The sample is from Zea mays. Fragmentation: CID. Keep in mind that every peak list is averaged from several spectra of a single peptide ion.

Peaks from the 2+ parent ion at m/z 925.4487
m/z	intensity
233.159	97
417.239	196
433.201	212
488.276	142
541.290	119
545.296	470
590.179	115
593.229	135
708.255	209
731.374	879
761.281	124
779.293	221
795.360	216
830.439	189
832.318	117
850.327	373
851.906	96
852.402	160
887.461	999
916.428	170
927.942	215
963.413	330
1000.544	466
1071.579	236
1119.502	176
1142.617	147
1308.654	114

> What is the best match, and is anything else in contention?
FLGDC(cam)DAALGVWGAGGVGK [almost certain, 99%]

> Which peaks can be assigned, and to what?
y5	417.239
y6	488.276
y7	545.296
y8	731.374
y9	830.439
y10	887.461
y11	1000.544
y12	1071.579
y13	1142.617
y17^2	795.360
y18^2	851.906
b4	433.201
b5	593.229
b6	708.255
b7	779.293
b8	850.327
b9	963.413
b11	1119.502
b7-H2O	761.281
b8-H2O	832.318
a2	233.159
p-H2O^2	916.428
y18^2 isotope	852.402

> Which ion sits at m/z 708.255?
mz=708.255; ion=b6; description=the first 6 residues (FLGDCD), charge 1+

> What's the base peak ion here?
What appears at m/z 887.461 is y10, namely the last 10 residues (GVWGAGGVGK), charge 1+.

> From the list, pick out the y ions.
y5, y6, y7, y8, y9, y10, y11, y12, y13, y17 and y18.

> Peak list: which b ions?
b4, b5, b6, b7, b8, b9 and b11.